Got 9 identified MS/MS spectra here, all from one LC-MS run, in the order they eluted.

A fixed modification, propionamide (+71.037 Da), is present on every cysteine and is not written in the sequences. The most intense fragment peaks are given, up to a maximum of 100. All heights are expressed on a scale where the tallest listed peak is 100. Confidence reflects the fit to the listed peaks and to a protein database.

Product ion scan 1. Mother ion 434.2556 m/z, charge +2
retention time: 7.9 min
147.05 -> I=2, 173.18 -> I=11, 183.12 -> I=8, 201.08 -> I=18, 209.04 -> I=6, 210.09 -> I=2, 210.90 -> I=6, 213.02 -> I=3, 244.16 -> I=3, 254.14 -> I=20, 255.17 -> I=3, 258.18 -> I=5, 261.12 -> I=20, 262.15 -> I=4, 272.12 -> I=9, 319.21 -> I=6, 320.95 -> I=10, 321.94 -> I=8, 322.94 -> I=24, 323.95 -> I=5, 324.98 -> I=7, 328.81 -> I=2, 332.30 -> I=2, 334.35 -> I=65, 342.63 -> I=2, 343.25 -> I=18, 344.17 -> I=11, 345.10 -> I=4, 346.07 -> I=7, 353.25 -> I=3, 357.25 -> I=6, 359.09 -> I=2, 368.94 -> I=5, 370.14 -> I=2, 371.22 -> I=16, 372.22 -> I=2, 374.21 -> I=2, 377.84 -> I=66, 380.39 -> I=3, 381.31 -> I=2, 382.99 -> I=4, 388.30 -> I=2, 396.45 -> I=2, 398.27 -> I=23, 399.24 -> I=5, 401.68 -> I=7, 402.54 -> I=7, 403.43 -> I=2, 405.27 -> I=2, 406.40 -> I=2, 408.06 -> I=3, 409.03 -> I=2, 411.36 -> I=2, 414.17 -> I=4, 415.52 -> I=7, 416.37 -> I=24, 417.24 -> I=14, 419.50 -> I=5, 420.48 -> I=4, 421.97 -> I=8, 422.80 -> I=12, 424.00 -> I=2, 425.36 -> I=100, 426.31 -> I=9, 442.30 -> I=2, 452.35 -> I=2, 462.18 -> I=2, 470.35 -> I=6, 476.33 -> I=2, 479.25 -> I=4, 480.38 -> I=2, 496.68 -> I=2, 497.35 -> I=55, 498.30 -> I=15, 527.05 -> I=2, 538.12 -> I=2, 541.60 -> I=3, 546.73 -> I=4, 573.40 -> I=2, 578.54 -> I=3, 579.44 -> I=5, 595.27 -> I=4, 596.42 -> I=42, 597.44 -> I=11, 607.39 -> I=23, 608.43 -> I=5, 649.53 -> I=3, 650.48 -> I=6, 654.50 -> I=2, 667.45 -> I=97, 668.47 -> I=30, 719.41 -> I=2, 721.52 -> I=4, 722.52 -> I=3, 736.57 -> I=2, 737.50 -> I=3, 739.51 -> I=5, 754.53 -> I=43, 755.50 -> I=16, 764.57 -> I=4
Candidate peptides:
#1 ISAVVHNK, 99%
Mods: none; Molecular formula: C38H66N12O11; Matched intensity: 68%; Neutral mass: 866.497 Da
Peak labels: 173.18 [a2] | 183.12 [b2-H2O] | 201.08 [b2] | 254.14 [b3-H2O] | 261.12 [y2] | 272.12 [b3] | 334.35 [y6^2] | 343.25 [a4] | 353.25 [b4-H2O] | 371.22 [b4] | 372.22 [b4 13C] | 377.84 [y7^2] | 398.27 [y3] | 399.24 [y3 13C] | 425.36 [precursor-H2O^2] | 452.35 [b5-H2O] | 470.35 [b5] | 497.35 [y4] | 498.30 [y4 13C] | 596.42 [y5] | 597.44 [y5 13C] | 607.39 [b6] | 608.43 [b6 13C] | 667.45 [y6] | 668.47 [y6 13C] | 721.52 [b7] | 754.53 [y7] | 755.50 [y7 13C]

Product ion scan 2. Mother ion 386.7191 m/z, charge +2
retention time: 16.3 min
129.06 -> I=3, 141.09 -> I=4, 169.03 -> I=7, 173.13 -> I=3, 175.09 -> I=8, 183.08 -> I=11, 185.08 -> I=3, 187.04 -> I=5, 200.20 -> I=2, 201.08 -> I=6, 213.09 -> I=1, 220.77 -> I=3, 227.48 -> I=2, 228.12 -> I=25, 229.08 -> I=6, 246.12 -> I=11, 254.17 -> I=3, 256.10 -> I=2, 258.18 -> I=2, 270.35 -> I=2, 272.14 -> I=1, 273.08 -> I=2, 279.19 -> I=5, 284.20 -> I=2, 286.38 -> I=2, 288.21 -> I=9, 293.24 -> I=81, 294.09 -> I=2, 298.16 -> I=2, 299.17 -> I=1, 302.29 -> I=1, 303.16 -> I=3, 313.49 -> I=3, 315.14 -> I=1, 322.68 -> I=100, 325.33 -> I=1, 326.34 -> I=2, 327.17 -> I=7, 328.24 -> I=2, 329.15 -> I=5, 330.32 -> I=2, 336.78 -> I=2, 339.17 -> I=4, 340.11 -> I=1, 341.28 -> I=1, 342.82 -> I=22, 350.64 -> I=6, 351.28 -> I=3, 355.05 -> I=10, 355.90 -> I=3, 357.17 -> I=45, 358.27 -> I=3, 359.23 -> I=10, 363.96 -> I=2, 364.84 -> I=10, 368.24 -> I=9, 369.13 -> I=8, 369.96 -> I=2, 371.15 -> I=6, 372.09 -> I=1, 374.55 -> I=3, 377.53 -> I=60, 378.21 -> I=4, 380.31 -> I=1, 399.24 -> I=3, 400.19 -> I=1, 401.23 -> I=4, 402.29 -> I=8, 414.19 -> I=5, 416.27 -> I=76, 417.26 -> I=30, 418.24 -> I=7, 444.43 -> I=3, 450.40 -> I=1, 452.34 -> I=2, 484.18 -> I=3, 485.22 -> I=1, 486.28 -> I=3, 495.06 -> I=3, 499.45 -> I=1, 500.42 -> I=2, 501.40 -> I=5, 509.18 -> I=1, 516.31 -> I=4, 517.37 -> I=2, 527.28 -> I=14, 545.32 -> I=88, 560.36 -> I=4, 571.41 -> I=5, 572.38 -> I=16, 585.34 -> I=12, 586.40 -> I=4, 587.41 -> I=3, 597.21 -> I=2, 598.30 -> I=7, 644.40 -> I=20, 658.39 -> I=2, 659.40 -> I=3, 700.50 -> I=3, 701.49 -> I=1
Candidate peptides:
#1 GAVEGIAR, 90%
Mods: none; Molecular formula: C32H57N11O11; Matched intensity: 56%; Neutral mass: 771.424 Da
Peak labels: 129.06 [b2] | 175.09 [y1] | 228.12 [b3] | 246.12 [y2] | 322.68 [y6^2] | 339.17 [b4-H2O] | 357.17 [b4] | 359.23 [y3] | 377.53 [precursor-H2O^2] | 399.24 [y4-NH3] | 400.19 [y4-NH3 13C] | 414.19 [b5] | 416.27 [y4] | 417.26 [y4 13C] | 527.28 [b6] | 545.32 [y5] | 598.30 [b7] | 644.40 [y6]

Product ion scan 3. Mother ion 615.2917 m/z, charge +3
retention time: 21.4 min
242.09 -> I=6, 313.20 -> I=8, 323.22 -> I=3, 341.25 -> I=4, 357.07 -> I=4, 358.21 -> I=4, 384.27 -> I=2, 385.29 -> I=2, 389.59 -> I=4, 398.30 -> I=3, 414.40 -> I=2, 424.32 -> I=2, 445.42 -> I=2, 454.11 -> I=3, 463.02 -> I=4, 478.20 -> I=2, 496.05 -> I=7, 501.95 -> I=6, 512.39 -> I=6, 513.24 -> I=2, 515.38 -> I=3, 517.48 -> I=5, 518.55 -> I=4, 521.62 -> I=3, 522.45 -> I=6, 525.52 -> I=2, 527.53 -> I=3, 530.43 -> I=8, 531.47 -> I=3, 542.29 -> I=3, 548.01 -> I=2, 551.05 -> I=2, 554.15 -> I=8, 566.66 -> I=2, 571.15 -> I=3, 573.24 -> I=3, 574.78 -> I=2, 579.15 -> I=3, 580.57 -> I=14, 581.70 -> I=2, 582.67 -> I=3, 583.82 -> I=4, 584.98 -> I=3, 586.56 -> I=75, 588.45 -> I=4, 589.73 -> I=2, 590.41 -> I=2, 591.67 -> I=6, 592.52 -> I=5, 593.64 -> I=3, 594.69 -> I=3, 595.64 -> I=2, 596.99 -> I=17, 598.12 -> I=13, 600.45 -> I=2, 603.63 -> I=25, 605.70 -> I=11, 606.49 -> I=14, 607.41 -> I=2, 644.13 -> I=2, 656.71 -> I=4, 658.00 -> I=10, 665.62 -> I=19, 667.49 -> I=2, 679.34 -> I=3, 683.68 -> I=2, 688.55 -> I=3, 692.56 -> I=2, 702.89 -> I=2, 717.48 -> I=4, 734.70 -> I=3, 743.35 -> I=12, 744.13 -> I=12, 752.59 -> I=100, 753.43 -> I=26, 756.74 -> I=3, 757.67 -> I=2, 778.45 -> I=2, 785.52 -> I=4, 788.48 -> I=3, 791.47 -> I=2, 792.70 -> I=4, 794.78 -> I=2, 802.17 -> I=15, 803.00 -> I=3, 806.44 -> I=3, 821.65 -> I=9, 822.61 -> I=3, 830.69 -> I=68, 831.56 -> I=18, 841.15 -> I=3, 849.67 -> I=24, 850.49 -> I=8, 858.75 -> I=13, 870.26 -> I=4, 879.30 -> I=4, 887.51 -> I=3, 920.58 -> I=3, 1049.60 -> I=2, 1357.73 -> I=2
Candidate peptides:
#1 SPGVCFEEEQHPTGKK, 99%
Mods: only the fixed ones; Molecular formula: C79H122N22O27S; Matched intensity: 48%; Neutral mass: 1842.853 Da
Peak labels: 242.09 [b3] | 323.22 [b4-H2O] | 341.25 [b4] | 530.43 [y5] | 531.47 [y5 13C] | 554.15 [y14^3] | 586.56 [y15^3] | 658.00 [b11^2] | 665.62 [y11^2] | 667.49 [y6] | 743.35 [y12-H2O^2] | 752.59 [y12^2] | 791.47 [b7] | 802.17 [y13^2] | 821.65 [y14-H2O^2] | 830.69 [y14^2] | 849.67 [b15^2]

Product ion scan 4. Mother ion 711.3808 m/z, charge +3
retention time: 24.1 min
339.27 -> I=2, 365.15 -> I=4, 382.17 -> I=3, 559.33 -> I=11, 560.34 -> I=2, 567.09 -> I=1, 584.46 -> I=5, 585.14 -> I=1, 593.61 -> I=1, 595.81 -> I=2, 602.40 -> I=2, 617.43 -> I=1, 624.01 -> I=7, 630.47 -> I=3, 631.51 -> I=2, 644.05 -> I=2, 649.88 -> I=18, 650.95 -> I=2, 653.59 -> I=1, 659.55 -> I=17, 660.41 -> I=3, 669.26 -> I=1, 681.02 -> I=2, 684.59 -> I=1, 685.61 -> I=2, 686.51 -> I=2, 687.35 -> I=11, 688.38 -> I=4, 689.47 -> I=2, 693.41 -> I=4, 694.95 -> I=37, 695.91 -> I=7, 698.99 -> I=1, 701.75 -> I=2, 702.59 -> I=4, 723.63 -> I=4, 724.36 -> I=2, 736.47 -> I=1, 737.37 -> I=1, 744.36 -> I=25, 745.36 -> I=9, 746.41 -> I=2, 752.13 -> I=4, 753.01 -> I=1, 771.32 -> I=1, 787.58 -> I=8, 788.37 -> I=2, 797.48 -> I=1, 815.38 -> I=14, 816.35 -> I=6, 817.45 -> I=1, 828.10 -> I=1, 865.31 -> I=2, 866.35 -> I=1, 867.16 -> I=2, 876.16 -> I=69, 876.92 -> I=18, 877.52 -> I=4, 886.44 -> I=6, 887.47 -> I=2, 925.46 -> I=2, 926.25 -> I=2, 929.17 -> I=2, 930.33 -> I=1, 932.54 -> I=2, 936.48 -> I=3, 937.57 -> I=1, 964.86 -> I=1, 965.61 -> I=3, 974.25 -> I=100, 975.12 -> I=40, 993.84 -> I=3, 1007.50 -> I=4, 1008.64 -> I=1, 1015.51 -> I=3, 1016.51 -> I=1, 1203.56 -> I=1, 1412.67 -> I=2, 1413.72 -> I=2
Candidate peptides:
#1 GKPVPLKPNADEAAGGAPSVEK, 98%
Mods: none; Molecular formula: C93H154N26O31; Matched intensity: 67%; Neutral mass: 2131.121 Da
Peak labels: 365.15 [b4-NH3] | 382.17 [b4] | 559.33 [y5] | 560.34 [y5 13C] | 624.01 [b12^2] | 630.47 [y6] | 659.55 [b13^2] | 687.35 [y7] | 688.38 [y7 13C] | 694.95 [b14^2] | 744.36 [y8] | 745.36 [y8 13C] | 752.13 [b16^2] | 787.58 [b17^2] | 815.38 [y9] | 816.35 [y9 13C] | 876.16 [y18^2] | 886.44 [y10] | 887.47 [y10 13C] | 925.46 [y19^2] | 929.17 [b20^2] | 974.25 [y20^2] | 1015.51 [y11] | 1016.51 [y11 13C] | 1412.67 [y15] | 1413.72 [y15 13C]

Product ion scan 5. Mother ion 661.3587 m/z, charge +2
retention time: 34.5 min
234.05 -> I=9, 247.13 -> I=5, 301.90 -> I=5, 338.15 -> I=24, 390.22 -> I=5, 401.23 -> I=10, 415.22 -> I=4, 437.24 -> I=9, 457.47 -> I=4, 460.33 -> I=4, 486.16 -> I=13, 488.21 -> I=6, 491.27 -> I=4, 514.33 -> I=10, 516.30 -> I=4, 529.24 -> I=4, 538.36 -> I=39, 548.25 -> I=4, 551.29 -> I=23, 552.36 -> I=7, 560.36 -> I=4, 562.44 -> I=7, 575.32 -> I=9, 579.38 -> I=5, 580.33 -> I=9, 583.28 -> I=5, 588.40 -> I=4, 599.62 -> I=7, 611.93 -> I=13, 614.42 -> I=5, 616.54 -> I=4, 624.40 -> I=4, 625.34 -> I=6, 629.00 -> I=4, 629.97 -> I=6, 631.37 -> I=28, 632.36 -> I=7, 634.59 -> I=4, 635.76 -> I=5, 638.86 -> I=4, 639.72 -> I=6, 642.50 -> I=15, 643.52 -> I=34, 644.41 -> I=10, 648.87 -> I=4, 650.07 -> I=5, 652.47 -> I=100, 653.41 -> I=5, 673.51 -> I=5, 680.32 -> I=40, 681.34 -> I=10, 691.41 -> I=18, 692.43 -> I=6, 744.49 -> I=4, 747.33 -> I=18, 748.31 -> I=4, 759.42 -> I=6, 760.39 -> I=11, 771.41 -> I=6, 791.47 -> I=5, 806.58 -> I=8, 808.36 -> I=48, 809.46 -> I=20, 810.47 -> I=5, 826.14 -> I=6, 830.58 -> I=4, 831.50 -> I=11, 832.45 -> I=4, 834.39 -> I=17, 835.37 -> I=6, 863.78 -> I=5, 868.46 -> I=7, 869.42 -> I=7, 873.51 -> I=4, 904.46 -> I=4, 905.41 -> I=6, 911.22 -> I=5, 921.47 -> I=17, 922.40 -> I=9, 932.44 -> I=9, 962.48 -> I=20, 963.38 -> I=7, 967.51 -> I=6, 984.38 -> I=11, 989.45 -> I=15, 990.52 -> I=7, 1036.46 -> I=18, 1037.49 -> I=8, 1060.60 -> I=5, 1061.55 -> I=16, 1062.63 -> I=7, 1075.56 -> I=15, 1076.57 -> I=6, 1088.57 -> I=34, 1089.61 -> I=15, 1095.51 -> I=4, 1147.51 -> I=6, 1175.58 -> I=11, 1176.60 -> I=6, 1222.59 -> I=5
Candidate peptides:
#1 RLVFDEATGVSK, 99%
Mods: none; Molecular formula: C58H96N16O19; Matched intensity: 30%; Neutral mass: 1320.703 Da
Peak labels: 234.05 [y2] | 390.22 [y4] | 491.27 [y5] | 516.30 [b4] | 614.42 [b5-NH3] | 631.37 [b5] | 632.36 [b5 13C] | 652.47 [precursor-H2O^2] | 691.41 [y7] | 692.43 [y7 13C] | 760.39 [b6] | 831.50 [b7] | 832.45 [b7 13C] | 904.46 [a8] | 932.44 [b8] | 989.45 [b9] | 990.52 [b9 13C] | 1060.60 [a10] | 1088.57 [b10] | 1089.61 [b10 13C] | 1175.58 [b11] | 1176.60 [b11 13C]

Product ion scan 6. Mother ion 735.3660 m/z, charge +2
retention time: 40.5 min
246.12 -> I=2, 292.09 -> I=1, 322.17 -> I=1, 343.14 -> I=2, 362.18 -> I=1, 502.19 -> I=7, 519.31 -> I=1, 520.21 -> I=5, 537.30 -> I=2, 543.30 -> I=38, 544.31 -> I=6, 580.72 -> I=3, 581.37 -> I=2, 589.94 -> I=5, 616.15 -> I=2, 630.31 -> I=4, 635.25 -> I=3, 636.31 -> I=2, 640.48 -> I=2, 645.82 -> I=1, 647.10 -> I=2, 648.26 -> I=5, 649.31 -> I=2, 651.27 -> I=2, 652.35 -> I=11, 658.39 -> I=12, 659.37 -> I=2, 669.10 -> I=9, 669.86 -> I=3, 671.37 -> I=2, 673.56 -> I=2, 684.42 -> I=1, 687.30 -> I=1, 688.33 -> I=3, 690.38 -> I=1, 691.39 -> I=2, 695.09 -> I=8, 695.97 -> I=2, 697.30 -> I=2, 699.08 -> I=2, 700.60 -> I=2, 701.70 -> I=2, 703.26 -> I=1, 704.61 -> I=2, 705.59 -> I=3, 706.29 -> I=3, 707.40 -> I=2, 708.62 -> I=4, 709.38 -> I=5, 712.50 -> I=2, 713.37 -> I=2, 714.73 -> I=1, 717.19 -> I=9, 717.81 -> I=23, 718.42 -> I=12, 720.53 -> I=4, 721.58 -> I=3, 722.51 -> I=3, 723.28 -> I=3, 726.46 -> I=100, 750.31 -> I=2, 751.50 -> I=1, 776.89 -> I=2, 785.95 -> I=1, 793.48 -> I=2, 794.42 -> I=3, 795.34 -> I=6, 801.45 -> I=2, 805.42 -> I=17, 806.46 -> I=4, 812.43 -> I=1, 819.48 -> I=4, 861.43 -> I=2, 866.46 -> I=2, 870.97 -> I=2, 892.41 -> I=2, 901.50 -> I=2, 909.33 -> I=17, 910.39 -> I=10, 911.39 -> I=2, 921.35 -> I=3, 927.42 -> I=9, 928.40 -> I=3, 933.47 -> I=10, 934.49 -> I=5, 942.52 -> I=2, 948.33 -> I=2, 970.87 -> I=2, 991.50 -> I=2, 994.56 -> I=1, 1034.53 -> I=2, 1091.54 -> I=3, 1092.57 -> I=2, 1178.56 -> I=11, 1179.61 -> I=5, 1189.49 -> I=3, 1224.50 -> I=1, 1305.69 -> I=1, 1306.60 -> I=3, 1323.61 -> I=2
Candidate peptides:
#1 QYSGTQFDPSIVK, 99%
Mods: none; Molecular formula: C66H100N16O22; Matched intensity: 57%; Neutral mass: 1468.717 Da
Peak labels: 246.12 [y2] | 520.21 [b5-NH3] | 543.30 [y5] | 544.31 [y5 13C] | 589.94 [y11^2] | 640.48 [y6-H2O] | 648.26 [b6-NH3] | 649.31 [b6-NH3 13C] | 658.39 [y6] | 659.37 [y6 13C] | 726.46 [precursor-H2O^2] | 794.42 [b7-H2O] | 795.34 [b7-NH3] | 805.42 [y7] | 806.46 [y7 13C] | 909.33 [b8-H2O] | 910.39 [b8-H2O 13C] | 927.42 [b8] | 928.40 [b8 13C] | 933.47 [y8] | 934.49 [y8 13C] | 1091.54 [y10] | 1092.57 [y10 13C] | 1178.56 [y11] | 1179.61 [y11 13C] | 1306.60 [b12-NH3]

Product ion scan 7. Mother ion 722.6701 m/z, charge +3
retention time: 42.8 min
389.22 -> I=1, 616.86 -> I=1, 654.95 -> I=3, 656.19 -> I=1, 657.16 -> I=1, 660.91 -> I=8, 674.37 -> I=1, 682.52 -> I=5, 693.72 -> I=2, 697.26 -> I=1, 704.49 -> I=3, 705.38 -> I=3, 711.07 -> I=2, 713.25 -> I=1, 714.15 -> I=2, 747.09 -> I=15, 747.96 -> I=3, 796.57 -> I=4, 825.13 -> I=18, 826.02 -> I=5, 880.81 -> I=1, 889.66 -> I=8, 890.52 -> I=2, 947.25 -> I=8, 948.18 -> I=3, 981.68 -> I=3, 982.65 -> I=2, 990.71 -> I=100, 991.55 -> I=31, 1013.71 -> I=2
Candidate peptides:
#1 SVSDEGVEMENEDSLTLRR, 90%
Mods: none; Molecular formula: C86H144N26O37S; Matched intensity: 70%; Neutral mass: 2164.988 Da
Peak labels: 660.91 [y17^3] | 682.52 [y11^2] | 747.09 [y12^2] | 796.57 [y13^2] | 825.13 [y14^2] | 889.66 [y15^2] | 947.25 [y16^2] | 981.68 [y17-H2O^2] | 990.71 [y17^2]

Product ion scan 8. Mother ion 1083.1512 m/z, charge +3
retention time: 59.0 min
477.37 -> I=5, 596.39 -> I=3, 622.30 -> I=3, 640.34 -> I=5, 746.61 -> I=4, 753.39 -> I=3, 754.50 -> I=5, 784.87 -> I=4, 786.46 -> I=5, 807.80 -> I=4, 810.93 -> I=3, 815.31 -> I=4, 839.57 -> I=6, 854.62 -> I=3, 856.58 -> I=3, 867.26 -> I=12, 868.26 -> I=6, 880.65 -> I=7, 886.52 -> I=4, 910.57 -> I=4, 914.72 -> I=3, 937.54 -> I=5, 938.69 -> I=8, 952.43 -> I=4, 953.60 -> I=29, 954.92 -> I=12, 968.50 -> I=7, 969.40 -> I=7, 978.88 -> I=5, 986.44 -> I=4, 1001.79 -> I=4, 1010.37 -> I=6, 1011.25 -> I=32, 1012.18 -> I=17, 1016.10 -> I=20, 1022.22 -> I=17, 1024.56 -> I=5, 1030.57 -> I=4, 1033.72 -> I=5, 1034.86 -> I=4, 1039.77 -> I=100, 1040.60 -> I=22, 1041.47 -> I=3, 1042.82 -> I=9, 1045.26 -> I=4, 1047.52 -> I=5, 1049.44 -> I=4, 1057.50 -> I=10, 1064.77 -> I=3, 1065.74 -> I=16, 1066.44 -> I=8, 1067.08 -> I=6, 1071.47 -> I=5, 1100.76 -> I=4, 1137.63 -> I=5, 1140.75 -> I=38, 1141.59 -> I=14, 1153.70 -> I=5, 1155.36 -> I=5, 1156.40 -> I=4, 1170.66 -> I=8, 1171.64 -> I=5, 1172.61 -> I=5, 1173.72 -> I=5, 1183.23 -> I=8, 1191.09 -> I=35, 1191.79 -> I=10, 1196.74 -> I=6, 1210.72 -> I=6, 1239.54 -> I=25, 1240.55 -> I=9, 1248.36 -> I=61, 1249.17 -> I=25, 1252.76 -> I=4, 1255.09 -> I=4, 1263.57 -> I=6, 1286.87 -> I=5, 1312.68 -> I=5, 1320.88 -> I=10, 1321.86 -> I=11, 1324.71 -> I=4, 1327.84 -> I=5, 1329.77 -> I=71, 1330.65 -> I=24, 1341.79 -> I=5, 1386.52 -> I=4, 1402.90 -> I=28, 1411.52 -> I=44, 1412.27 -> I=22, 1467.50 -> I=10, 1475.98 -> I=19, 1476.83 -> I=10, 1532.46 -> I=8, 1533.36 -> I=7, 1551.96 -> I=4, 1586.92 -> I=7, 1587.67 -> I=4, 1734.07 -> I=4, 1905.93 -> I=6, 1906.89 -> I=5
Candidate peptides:
#1 IALEYYNTMAGDGDLELDSEHAYSQNAEK, 99%
Mods: none; Molecular formula: C139H207N35O53S; Matched intensity: 49%; Neutral mass: 3246.432 Da
Peak labels: 753.39 [b6] | 810.93 [y14^2] | 867.26 [b7 or y15^2] | 910.57 [y8] | 953.60 [y17^2] | 968.50 [b8] | 1011.25 [y18^2] | 1016.10 [y27-H2O^3 or y27-NH3^3] | 1022.22 [y27^3] | 1039.77 [y19^2] | 1047.52 [y9] | 1066.44 [y20-NH3^2 or y20-H2O^2] | 1140.75 [y21^2] | 1170.66 [b10] | 1171.64 [b10 13C] | 1191.09 [y22^2] | 1248.36 [y23^2] | 1263.57 [y11] | 1329.77 [y24^2] | 1411.52 [y25^2] | 1475.98 [y26^2] | 1532.46 [y27^2] | 1905.93 [y17] | 1906.89 [y17 13C]

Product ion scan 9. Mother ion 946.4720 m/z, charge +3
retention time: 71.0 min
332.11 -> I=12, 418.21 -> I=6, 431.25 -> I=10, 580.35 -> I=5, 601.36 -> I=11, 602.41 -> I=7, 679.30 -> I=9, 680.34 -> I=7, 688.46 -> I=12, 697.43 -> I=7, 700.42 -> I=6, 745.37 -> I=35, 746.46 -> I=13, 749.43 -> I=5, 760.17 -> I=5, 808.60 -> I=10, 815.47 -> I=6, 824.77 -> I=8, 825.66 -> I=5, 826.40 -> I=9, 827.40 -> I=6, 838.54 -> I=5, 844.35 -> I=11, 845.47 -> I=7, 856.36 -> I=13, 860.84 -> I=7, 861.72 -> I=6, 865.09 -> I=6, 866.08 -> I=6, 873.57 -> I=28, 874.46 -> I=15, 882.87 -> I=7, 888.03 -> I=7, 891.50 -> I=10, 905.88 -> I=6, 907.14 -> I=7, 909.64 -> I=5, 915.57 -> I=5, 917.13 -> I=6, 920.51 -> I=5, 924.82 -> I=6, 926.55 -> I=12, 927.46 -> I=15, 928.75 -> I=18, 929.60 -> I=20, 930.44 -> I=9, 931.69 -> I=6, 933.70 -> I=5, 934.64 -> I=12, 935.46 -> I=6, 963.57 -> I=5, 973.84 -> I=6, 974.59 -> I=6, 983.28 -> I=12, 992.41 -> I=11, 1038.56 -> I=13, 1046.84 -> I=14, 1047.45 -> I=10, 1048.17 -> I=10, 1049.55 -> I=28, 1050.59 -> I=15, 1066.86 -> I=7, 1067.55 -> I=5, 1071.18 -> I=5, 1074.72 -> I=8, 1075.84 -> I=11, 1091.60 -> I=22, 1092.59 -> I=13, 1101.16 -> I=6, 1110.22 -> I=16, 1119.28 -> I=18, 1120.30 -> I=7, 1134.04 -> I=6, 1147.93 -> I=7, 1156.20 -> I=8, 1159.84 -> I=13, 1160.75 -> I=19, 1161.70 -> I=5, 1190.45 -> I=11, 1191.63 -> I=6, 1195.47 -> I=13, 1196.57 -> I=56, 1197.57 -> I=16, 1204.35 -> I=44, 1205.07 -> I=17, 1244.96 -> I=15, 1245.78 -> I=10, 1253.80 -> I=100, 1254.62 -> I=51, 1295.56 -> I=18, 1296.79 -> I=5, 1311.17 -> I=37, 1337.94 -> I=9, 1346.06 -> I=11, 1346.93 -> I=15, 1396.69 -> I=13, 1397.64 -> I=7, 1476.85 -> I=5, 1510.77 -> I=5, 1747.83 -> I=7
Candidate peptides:
#1 ARDILMSSATDIDEEVFAQGSGIVNAK, 99%
Mods: none; Molecular formula: C120H197N33O44S; Matched intensity: 37%; Neutral mass: 2836.394 Da
Peak labels: 332.11 [y3] | 431.25 [y4] | 601.36 [y6] | 688.46 [y7] | 700.42 [b6] | 745.37 [y8] | 746.46 [y8 13C] | 760.17 [b14^2] | 824.77 [b15^2] | 856.36 [b8-H2O or y9-NH3] | 873.57 [y9] | 926.55 [y10-H2O] | 927.46 [b9-H2O or y10-NH3] | 983.28 [b18^2] | 1047.45 [b19^2] | 1075.84 [b20^2] | 1091.60 [y11] | 1092.59 [y11 13C] | 1110.22 [b21-H2O^2] | 1119.28 [b21^2] | 1190.45 [y12] | 1204.35 [b23^2] | 1244.96 [b24-H2O^2 or b24-NH3^2] | 1253.80 [b24^2] | 1346.06 [b26^2]

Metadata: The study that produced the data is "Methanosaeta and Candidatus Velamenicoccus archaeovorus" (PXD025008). Recorded for this sample: run type: fraction series; organism: Methanosaeta and Candidatus Velamenicoccus archaeovorus (enrichment culture); material: cells; medium: methanogenic medium with limonene as carbon source; fraction: gel slice 02. Digestion protease: trypsin. The fragmentation method was CID, and the measurements were made on LTQ Orbitrap Velos. Fragments were measured at unit resolution, so match them within 0.5 m/z.